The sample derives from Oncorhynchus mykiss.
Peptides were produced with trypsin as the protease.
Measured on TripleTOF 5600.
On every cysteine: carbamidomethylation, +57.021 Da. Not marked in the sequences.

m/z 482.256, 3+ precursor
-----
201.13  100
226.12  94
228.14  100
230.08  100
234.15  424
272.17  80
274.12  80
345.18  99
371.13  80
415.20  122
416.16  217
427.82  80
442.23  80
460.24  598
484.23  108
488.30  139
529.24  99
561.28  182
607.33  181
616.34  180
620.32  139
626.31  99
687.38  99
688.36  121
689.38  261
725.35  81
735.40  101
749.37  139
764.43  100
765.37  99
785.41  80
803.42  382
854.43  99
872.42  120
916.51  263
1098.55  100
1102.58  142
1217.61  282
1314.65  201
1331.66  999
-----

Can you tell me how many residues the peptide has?
12 residues in total.

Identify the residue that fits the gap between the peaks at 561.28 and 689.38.
Gap: 128.10 | Match: lysine (K) | Residue mass: 128.09

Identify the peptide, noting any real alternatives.
1. INDWLNKTPESK, probability 0.90

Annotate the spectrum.
230.08 (ND internal), 234.15 (y2), 345.18 (y3-18), 415.20 (DWL internal), 416.16 (NDW internal), 442.23 (y4-18), 460.24 (y4), 529.24 (b4), 561.28 (y5), 689.38 (y6), 785.41 (y7-18), 803.42 (y7), 916.51 (y8), 1102.58 (y9), 1217.61 (y10), 1314.65 (y11-17), 1331.66 (y11)

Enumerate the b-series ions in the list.
b4.